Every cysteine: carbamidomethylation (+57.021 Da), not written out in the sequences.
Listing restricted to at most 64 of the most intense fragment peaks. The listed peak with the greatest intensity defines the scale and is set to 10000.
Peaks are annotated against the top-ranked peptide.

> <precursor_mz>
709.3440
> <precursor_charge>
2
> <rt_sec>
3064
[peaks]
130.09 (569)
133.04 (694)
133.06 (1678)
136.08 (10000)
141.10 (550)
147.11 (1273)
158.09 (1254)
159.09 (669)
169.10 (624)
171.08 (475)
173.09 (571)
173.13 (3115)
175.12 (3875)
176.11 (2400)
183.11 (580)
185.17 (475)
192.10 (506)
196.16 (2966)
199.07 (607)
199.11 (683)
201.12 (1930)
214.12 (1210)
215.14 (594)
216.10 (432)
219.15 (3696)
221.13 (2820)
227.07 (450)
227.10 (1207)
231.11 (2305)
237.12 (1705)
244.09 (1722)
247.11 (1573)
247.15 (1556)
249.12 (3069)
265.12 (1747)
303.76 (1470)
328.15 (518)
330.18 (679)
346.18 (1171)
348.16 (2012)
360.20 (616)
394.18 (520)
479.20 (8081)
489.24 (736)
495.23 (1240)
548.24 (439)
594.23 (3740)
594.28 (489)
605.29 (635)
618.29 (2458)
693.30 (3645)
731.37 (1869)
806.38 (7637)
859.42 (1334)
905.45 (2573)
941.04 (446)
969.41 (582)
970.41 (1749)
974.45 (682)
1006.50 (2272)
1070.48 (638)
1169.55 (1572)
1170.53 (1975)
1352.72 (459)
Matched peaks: 175.12 -> y1, 479.20 -> y4, 594.23 -> y5, 693.30 -> y6, 806.38 -> y7, 905.45 -> y8, 1006.50 -> y9, 249.12 -> b2, 158.09 -> y1-NH3, 231.11 -> b2-H2O, 394.18 -> b3-H2O, 495.23 -> b4-H2O, 221.13 -> a2, 173.13 -> internal TV-CO, 183.11 -> internal TV-H2O, 201.12 -> internal TV, 237.12 -> internal TY-CO, 247.11 -> internal TY-H2O, 265.12 -> internal TY, 133.04 -> imm(C(cam)), 136.08 -> imm(Y)
Leading candidate: FTYTVLVDGCSR
Match probability: 0.99
Calculated monoisotopic mass: 1416.6708 Da; Mass error: +1.9 ppm; Intensity explained: 58%; Bond coverage: 8 of 11; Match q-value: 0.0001; Protein: Collagen type I alpha 2 chain (COL1A2, F6RTI8); Location: 1306-1317; Observed mass: 1416.673 Da

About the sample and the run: The biological material was derived from Equus caballus. Sample details: material: dental pulp of cheek tooth; extract: guanidine hydrochloride extract. The digest was prepared with trypsin. The mass spectrometer was Q Exactive HF.